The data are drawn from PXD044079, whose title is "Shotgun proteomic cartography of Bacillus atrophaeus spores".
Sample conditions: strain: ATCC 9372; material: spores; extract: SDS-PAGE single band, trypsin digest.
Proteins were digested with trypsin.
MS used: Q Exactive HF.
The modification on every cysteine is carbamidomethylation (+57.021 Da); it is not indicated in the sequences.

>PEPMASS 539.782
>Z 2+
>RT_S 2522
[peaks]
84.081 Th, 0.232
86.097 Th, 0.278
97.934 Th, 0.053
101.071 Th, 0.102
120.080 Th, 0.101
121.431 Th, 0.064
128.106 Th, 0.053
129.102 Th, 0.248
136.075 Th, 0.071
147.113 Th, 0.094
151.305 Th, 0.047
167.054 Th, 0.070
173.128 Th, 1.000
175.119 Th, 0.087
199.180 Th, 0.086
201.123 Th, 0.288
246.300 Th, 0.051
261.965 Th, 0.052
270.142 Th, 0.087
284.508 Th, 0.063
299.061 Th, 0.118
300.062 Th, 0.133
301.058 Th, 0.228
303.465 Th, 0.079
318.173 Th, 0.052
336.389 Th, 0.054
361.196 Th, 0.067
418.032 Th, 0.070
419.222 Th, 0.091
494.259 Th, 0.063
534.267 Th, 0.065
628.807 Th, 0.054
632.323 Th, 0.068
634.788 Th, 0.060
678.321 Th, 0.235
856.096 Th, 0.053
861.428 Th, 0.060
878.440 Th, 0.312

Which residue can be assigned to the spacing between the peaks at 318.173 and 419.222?
A difference of 101.049 is observed; it matches threonine (T), residue mass 101.048.

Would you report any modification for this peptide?
No reportable modification.

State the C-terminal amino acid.
Lysine, written K.

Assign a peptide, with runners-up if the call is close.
{"TVSIMQTNGK": "confident"}

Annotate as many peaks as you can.
- y(1), 147.11
- y(3), 318.17
- y(4), 419.22
- y(6), 678.32
- y(8), 878.44
- b(2), 201.12
- y(1)-18, 129.10
- b(3)-18, 270.14
- a(2), 173.13
- K-17 immonium, 84.08
- L/I immonium, 86.10
- Q immonium, 101.07

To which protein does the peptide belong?
Ferrichrome ABC transporter ferrichrome-binding lipoprotein (BATR1942_14595, A0ABM5M103), residues 192 to 201.

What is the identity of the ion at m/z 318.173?
That peak, m/z 318.173, is y(3): the last 3 residues (NGK), charge 1+.

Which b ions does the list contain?
b2.

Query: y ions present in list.
y1, y3, y4, y6 and y8.